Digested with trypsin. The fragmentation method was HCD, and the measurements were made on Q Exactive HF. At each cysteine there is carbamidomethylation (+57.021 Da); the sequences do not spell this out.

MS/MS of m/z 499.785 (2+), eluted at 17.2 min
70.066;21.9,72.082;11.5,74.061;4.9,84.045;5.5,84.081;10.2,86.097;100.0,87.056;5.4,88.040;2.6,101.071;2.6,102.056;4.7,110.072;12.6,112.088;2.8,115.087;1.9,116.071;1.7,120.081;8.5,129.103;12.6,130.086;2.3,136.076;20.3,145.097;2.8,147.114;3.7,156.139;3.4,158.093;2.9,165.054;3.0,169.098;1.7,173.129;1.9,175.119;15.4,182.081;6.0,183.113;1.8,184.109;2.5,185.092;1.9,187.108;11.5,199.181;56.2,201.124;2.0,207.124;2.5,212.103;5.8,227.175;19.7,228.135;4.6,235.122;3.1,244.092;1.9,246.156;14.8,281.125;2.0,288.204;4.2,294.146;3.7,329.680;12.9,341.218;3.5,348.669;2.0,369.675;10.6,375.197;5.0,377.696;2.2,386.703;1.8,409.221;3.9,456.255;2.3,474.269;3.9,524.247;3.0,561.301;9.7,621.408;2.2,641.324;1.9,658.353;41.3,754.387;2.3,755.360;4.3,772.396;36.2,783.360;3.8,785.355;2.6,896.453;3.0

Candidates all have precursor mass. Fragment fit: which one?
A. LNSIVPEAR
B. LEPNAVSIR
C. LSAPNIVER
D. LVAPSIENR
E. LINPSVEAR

Answer E: LINPSVEAR. Compare the matched b and y ions: 4 for A, 2 for B, 2 for C, 1 for D and 11 for E.

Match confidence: firm
Fragment assignments: 175.119 y1 | 246.156 y2 | 375.197 y3 | 474.269 y4 | 561.301 y5 | 658.353 y6 | 329.680 y6^2+ | 772.396 y7 | 386.703 y7^2+ | 227.175 b2 | 341.218 b3 | 158.093 y1-NH3 | 456.255 y4-H2O | 641.324 y6-NH3 | 754.387 y7-H2O | 755.360 y7-NH3 | 377.696 y7-H2O^2+ | 199.181 a2 | 169.098 int(SV-H2O) | 184.109 int(NP-CO) | 185.092 int(PS) | 187.108 int(SV) | 212.103 int(NP) | 228.135 int(IN) | 70.066 imm. P | 72.082 imm. V | 84.045 imm. E-H2O | 86.097 imm. L/I | 87.056 imm. N | 102.056 imm. E | 112.088 imm. R-NH3